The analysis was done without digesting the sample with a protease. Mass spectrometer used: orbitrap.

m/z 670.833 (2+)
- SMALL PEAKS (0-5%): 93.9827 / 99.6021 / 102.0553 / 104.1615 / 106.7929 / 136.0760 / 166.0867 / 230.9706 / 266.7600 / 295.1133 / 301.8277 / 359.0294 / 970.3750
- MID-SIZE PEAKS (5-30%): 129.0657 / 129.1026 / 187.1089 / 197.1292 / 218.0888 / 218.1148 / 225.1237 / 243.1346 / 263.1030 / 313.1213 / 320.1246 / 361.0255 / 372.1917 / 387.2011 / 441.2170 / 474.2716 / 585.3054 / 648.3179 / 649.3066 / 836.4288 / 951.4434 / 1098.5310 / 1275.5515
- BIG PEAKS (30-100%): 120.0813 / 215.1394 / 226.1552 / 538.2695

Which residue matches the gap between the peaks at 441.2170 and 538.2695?
The peaks are 97.0525 apart, matching proline (P) with residue mass 97.0528.

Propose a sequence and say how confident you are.
EIFDGIQPKM[Oxidation]F [0.99]

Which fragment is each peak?
102.06 [a1]; 120.08 [immonium F]; 166.09 [y1]; 215.14 [a2]; 225.12 [b2-18]; 226.16 [internal-PK]; 243.13 [b2]; 263.10 [internal-FD]; 295.11 [y2-18]; 313.12 [y2]; 320.12 [internal-FDG]; 372.19 [b3-18]; 441.22 [y3]; 474.27 [y4-64]; 538.27 [y4]; 649.31 [y5-17]; 836.43 [y7]; 1098.53 [y9]

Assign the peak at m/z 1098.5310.
At m/z 1098.5310: y9, corresponding to the last 9 residues (FDGIQPKMF), charge 1+.

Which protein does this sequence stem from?
Exportin-2 (CSE1L, P55060), residues 808 to 818.

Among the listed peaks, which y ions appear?
y1, y2, y3, y4, y7 and y9.

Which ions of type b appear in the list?
b2.